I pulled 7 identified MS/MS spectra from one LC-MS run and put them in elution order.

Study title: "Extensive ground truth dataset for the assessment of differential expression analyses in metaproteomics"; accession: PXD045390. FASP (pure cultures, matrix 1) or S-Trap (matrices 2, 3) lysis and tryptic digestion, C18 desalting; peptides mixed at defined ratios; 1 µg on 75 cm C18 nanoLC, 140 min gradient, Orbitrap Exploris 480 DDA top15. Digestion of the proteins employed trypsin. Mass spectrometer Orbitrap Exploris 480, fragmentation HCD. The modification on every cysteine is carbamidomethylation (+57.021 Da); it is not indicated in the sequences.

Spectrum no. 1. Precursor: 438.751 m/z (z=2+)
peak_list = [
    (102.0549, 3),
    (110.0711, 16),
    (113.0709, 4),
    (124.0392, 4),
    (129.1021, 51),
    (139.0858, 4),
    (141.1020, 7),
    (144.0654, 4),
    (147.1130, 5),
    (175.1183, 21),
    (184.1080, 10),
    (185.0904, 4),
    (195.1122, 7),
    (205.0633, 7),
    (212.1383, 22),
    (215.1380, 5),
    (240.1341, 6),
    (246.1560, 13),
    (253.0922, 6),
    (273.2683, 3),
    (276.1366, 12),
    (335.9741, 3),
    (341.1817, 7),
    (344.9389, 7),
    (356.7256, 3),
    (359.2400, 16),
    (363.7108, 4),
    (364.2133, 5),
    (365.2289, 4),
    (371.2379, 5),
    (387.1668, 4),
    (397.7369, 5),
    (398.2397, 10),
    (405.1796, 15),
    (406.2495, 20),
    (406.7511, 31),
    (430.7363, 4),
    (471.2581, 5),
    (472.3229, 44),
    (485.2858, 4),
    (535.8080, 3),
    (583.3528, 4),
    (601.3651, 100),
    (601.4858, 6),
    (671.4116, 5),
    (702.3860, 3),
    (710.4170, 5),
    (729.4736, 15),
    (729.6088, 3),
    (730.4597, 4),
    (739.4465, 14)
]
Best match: M(ox)KEIIAR
Assignment confidence: good, 90%
Alternative assignments: M(ox)KELLAR (speculative, 10%)
Mass alone cannot separate the I and L versions.
Intensity explained: 52%
Ion assignments (top candidate): 102.0549 -> immonium E; 175.1183 -> y1; 212.1383 -> b2-CH4SO; 246.1560 -> y2; 276.1366 -> b2; 341.1817 -> b3-CH4SO; 359.2400 -> y3; 365.2289 -> y6++; 387.1668 -> b3-H2O; 405.1796 -> b3; 406.7511 -> parent-CH4SO++; 472.3229 -> y4; 583.3528 -> y5-H2O; 601.3651 -> y5; 702.3860 -> b6

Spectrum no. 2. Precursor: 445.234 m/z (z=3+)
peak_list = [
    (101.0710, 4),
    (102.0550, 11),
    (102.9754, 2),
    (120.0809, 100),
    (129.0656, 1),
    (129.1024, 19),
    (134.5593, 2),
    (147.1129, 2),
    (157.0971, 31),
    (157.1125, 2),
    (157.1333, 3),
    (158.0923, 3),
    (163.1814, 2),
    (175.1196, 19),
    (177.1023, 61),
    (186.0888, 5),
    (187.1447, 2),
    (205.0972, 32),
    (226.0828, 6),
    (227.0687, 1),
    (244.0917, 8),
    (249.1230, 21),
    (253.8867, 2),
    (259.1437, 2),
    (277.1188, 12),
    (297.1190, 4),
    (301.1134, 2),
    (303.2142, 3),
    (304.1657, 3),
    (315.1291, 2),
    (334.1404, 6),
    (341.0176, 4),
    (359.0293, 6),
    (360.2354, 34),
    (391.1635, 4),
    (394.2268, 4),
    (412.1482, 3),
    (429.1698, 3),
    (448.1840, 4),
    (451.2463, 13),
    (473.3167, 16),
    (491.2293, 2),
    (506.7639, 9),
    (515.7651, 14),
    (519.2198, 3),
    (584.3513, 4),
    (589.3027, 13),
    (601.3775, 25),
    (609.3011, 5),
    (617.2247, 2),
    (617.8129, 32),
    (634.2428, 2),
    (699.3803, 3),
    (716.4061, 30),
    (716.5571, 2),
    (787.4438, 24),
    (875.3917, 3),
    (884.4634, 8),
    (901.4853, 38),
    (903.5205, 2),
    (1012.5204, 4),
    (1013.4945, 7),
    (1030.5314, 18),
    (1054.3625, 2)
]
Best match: VGFENADQIGKR
Assignment confidence: firm, 99%
Intensity explained: 93%
Ion assignments: 101.0710 -> immonium Q; 102.0550 -> immonium E; 120.0809 -> immonium F; 129.1024 -> a2; 157.0971 -> b2; 158.0923 -> y1-NH3; 175.1196 -> y1; 177.1023 -> GF-CO internal; 186.0888 -> NA internal; 205.0972 -> GF internal; 226.0828 -> EN-H2O internal; 244.0917 -> EN internal; 249.1230 -> FE-CO internal; 277.1188 -> FE internal; 297.1190 -> ENA-H2O internal; 301.1134 -> NAD internal; 303.2142 -> y2; 304.1657 -> b3; 315.1291 -> ENA internal; 334.1404 -> GFE internal; 360.2354 -> y3; 391.1635 -> FEN internal; 394.2268 -> y7++; 429.1698 -> NADQ internal; 448.1840 -> GFEN internal; 451.2463 -> y8++; 473.3167 -> y4; 506.7639 -> y9-H2O++; 515.7651 -> y9++; 584.3513 -> y5-NH3; 589.3027 -> y10++; 601.3775 -> y5; 609.3011 -> y11-NH3++; 617.8129 -> y11++; 699.3803 -> y6-NH3; 716.4061 -> y6; 787.4438 -> y7; 884.4634 -> y8-NH3; 901.4853 -> y8; 1012.5204 -> y9-H2O; 1013.4945 -> y9-NH3; 1030.5314 -> y9

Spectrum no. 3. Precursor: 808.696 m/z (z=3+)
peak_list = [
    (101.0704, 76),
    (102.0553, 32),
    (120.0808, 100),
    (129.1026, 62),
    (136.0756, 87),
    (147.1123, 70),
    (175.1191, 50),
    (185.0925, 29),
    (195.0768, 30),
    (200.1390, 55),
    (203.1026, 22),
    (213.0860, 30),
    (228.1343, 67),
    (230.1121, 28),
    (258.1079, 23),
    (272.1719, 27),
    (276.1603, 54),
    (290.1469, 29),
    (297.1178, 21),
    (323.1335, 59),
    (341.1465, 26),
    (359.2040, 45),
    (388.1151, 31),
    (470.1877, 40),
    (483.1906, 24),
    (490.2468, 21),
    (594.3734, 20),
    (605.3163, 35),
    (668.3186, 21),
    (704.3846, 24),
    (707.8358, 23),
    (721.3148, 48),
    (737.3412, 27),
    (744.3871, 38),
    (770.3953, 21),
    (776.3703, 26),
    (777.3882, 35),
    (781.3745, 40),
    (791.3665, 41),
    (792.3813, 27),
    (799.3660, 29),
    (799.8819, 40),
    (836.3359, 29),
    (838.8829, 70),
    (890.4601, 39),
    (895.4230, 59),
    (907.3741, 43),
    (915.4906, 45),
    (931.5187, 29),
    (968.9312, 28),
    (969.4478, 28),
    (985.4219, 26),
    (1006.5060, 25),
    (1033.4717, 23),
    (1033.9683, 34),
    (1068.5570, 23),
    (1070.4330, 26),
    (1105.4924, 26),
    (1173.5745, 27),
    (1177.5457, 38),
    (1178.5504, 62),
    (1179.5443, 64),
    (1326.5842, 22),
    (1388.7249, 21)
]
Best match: ETQEM(ox)LDFCGEHNIVSEIEK
Assignment confidence: firm, 99%
Intensity explained: 37%
Ion assignments: 101.0704 -> immonium Q; 102.0553 -> a1; 120.0808 -> immonium F; 129.1026 -> y1-H2O; 147.1123 -> y1; 203.1026 -> a2; 213.0860 -> b2-H2O; 276.1603 -> y2; 341.1465 -> b3-H2O; 470.1877 -> b4-H2O; 605.3163 -> y5; 704.3846 -> y6; 707.8358 -> y12++; 781.3745 -> y13++; 838.8829 -> y14++; 895.4230 -> y15++; 931.5187 -> y8; 968.9312 -> y16++; 1033.4717 -> y17++; 1033.9683 -> y17++ iso1; 1068.5570 -> y9

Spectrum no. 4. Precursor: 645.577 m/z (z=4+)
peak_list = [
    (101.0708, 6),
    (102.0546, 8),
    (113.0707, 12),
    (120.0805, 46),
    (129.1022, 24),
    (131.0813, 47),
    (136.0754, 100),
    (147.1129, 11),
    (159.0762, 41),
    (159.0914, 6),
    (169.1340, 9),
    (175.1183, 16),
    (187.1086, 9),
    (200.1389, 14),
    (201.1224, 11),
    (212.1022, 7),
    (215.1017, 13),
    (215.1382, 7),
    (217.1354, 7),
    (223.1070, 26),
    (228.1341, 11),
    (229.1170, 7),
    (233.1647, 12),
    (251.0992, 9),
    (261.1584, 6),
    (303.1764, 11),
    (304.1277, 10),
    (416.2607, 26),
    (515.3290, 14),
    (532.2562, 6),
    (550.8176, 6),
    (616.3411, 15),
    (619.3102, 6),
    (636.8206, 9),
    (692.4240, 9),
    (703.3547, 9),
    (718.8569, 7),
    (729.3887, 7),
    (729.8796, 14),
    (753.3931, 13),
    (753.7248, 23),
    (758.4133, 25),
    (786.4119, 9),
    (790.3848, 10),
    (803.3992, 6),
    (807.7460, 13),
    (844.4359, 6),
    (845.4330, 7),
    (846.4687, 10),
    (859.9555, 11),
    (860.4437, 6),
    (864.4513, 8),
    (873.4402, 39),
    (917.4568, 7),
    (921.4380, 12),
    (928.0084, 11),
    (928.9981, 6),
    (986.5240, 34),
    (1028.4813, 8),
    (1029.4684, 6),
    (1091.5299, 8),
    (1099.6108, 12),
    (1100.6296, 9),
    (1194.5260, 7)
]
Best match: ASYSDLIRDESDKLIDNEVIQR
Assignment confidence: good, 90%
Intensity explained: 50%
Ion assignments: 101.0708 -> immonium Q; 102.0546 -> immonium E; 131.0813 -> a2; 136.0754 -> immonium Y; 159.0762 -> b2; 175.1183 -> y1; 201.1224 -> DL-CO internal; 229.1170 -> DL internal; 303.1764 -> y2; 304.1277 -> b3-H2O; 416.2607 -> y3; 515.3290 -> y4; 753.3931 -> y19+++; 753.7248 -> y19+++ iso1; 758.4133 -> y6; 807.7460 -> y20+++; 873.4402 -> y7; 986.5240 -> y8; 1099.6108 -> y9

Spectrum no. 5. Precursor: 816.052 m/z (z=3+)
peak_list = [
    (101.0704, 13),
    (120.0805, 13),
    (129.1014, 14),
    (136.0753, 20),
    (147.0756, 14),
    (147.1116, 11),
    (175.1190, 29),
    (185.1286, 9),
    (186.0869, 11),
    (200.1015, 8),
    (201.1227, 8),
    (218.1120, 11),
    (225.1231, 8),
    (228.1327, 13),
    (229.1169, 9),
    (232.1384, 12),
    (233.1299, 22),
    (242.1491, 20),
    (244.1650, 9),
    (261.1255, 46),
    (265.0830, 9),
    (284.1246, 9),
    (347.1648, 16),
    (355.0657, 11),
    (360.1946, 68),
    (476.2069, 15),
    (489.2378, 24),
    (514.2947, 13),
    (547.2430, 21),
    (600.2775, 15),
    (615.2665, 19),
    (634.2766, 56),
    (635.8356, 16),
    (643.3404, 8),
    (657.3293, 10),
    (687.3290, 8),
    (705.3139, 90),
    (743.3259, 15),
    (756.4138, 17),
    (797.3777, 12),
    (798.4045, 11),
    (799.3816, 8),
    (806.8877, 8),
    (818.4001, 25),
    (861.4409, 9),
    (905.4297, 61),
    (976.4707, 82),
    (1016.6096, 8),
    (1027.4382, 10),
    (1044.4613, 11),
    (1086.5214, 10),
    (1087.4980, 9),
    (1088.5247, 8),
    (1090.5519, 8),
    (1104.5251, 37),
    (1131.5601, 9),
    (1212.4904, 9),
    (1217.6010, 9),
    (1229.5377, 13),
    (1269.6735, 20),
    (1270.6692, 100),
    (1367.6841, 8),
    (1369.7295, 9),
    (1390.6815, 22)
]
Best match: GSNQDLQDSVANLQASLASAEGDR
Assignment confidence: firm, 99%
Intensity explained: 51%
Ion assignments: 101.0704 -> immonium Q; 175.1190 -> y1; 185.1286 -> LA internal; 186.0869 -> AN internal; 200.1015 -> QA internal; 201.1227 -> SL internal; 228.1327 -> NL internal; 229.1169 -> DL internal; 242.1491 -> LQ internal; 347.1648 -> y3; 476.2069 -> y4; 547.2430 -> y5; 615.2665 -> b6; 634.2766 -> y6; 657.3293 -> y13-H2O++; 705.3139 -> y7; 743.3259 -> b7; 818.4001 -> y8; 905.4297 -> y9; 976.4707 -> y10; 1027.4382 -> b10-NH3; 1044.4613 -> b10; 1086.5214 -> y11-H2O; 1087.4980 -> y11-NH3; 1104.5251 -> y11; 1212.4904 -> b12-NH3; 1217.6010 -> y12; 1229.5377 -> b12

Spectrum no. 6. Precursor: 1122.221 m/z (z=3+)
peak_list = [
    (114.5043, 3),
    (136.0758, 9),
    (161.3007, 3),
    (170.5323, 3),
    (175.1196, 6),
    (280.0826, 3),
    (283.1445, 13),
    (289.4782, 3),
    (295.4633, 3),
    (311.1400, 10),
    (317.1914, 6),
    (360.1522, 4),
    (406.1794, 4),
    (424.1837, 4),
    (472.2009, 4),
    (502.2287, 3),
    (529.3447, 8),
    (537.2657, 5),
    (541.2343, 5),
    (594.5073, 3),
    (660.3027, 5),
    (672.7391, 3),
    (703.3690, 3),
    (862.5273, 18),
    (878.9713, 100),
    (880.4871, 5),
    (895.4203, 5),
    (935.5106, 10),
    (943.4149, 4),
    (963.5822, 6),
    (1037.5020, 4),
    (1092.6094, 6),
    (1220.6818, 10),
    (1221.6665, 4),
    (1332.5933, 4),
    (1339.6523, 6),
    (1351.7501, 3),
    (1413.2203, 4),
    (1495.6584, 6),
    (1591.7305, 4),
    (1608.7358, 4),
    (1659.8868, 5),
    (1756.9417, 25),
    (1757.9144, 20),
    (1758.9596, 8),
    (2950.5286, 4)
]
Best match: YFETFTTAEQNYLPPDNIQETPHVIVAAR
Assignment confidence: good, 90%
Intensity explained: 70%
Ion assignments: 136.0758 -> immonium Y; 175.1196 -> y1; 283.1445 -> a2; 311.1400 -> b2; 317.1914 -> y3; 424.1837 -> PPDN internal; 529.3447 -> y5; 537.2657 -> PPDNI internal; 541.2343 -> b4; 862.5273 -> y8; 878.9713 -> y16++; 935.5106 -> y17++; 943.4149 -> b8-H2O; 963.5822 -> y9; 1092.6094 -> y10; 1220.6818 -> y11; 1332.5933 -> b11; 1495.6584 -> b12; 1608.7358 -> b13; 1659.8868 -> y15; 1756.9417 -> y16

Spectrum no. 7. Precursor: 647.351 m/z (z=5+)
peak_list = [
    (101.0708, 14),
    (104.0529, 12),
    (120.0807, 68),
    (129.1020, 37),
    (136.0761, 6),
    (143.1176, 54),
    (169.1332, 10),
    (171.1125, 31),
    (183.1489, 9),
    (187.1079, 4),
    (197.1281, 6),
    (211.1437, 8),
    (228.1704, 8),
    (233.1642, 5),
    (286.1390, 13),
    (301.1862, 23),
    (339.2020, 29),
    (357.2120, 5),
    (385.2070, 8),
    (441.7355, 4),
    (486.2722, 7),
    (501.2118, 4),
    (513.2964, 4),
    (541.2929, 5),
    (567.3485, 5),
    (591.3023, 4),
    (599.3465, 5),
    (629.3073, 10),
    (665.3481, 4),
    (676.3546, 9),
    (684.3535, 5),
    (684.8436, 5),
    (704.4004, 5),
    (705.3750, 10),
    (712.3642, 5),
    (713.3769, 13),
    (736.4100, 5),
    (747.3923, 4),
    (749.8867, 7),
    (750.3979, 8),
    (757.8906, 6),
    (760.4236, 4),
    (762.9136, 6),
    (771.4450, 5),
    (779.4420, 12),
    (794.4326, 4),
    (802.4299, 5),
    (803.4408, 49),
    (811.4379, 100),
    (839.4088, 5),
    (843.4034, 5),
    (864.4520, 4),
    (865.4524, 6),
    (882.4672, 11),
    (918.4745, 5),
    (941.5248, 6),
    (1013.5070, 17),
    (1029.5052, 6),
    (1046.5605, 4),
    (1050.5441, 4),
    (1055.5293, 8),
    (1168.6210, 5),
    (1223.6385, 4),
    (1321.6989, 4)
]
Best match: AVDVKPGNTMPLQFIPVGSIIHNVEM(ox)KPGK
Assignment confidence: firm, 99%
Intensity explained: 75%
Ion assignments: 101.0708 -> immonium Q; 104.0529 -> immonium M; 120.0807 -> immonium F; 129.1020 -> y1-H2O; 143.1176 -> a2; 169.1332 -> PV-CO internal; 171.1125 -> b2; 183.1489 -> PL-CO internal; 187.1079 -> y2-NH3; 197.1281 -> PV internal; 211.1437 -> PL internal; 228.1704 -> VK internal; 286.1390 -> b3; 301.1862 -> y3; 339.2020 -> PLQ internal; 357.2120 -> a4; 385.2070 -> b4; 441.7355 -> b9++; 486.2722 -> PLQF internal; 501.2118 -> PGNTM internal; 513.2964 -> b5; 541.2929 -> y15+++; 567.3485 -> PVGSII internal; 676.3546 -> b13++; 713.3769 -> y13++; 749.8867 -> b14++; 762.9136 -> y14++; 779.4420 -> y15-CH4SO++; 802.4299 -> y15-H2O++; 811.4379 -> y15++; 864.4520 -> b9-H2O; 882.4672 -> b9; 918.4745 -> y8; 1013.5070 -> b10; 1055.5293 -> y9; 1168.6210 -> y10; 1223.6385 -> b12